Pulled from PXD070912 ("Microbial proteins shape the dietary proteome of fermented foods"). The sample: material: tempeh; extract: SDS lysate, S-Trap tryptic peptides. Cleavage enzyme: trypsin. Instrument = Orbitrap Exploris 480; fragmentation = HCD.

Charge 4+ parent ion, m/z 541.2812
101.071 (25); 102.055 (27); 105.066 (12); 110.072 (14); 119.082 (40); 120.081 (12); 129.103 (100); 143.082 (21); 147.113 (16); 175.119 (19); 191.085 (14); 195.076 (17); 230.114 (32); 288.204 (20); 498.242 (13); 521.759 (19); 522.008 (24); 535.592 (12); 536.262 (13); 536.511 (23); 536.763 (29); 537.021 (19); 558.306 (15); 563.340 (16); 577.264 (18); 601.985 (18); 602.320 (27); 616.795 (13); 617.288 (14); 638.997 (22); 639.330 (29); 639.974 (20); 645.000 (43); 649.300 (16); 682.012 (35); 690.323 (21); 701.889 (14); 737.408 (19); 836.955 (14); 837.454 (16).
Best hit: TQEMAQAAKEKTQQTAQAAK
Certainty: fairly confident, 90%
Modified residues: none
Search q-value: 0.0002
Residues whose order the peaks leave open: T1-Q2, A5-Q6, A8-K9, E10-A19
Peak identities:
* 129.103 = y1-H2O
* 645.000 = y18^3
* 230.114 = b2
* 102.055 = imm(E)
* 602.320 = y11^2
* 101.071 = imm(Q)
* 737.408 = y14^2
* 537.021 = precursor-NH3^4
* 601.985 = y17^3
* 837.454 = y16^2 13C
* 147.113 = y1
* 558.306 = y16^3
* 701.889 = y13^2
* 836.955 = y16^2